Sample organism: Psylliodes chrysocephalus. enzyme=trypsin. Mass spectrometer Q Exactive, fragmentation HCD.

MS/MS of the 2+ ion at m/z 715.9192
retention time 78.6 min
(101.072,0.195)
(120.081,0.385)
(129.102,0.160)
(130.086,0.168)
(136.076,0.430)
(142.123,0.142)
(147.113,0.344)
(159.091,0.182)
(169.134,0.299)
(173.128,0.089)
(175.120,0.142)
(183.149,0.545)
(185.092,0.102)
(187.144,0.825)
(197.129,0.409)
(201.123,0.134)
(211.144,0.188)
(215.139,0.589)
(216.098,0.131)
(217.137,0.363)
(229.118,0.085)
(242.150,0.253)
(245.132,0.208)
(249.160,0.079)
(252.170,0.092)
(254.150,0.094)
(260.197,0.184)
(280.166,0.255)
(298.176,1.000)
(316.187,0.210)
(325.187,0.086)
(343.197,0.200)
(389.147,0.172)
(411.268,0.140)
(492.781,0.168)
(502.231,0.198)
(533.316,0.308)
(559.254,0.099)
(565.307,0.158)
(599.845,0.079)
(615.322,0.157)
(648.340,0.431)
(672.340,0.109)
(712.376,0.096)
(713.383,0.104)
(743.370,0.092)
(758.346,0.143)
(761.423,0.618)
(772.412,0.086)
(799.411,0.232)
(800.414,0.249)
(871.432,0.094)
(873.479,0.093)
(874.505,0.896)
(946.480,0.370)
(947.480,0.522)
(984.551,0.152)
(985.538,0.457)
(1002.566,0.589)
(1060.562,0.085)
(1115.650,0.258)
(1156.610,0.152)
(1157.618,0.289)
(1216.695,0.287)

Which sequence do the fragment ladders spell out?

Precursor m/z 715.9192 at 2+ works out to 1429.824 Da neutral mass.

Starting from water plus a proton (19.018), the y series reads from the C-terminus:
y1 147.113: +128.095 = K
y2 260.197: +113.084 = L/I
y4 533.316: +273.119 = a gap (could be C(+57.02) + L/I, or S + W, in either order)
y5 648.340: +115.024 = D
y6 761.423: +113.083 = L/I
y7 874.505: +113.082 = L/I
y8 1002.566: +128.061 = Q
y9 1115.650: +113.084 = L/I
y10 1216.695: +101.045 = T
Whole peptide (MH+) minus the last y ion: 214.14 = a gap (could be L/I + T, in either order)

The b series goes from the N-terminus, and its starting value is a proton (1.007):
b2 215.139: +214.132 = a gap (could be L/I + T, in either order)
b3 316.187: +101.048 = T

From these steps alone: (214.132 Da)TLQLLD(273.119 Da)LK. Mass does not tell L from I, so L stands for either.

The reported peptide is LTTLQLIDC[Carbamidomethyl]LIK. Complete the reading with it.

LT weighs 214.132, for the gap of 214.132.
C[Carbamidomethyl]L weighs 273.115, for the gap of 273.119.
Its calculated mass is 1429.821 Da, and the precursor gives 1429.824.

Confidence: firm, 99%
Fragment assignments: b3-H2O 298.176, y7 874.505, a2 187.144, y6 761.423, y8 1002.566, b2 215.139, y8-NH3 985.538, y5 648.340, b2-H2O 197.129, y1 147.113, y4 533.316, y10 1216.695, y9 1115.650, internal LQ 242.150, b3 316.187, internal TLQ 343.197, internal LIDC[Carbamidomethyl] 502.231, imm(Q) 101.072, y2 260.197, internal IDC[Carbamidomethyl] 389.147, y1-NH3 130.086, y8-H2O++ 492.781, y1-H2O 129.102, y8-H2O 984.551, internal ID-CO 201.123, internal TLQ-H2O 325.187, internal ID 229.118, y10-H2O++ 599.845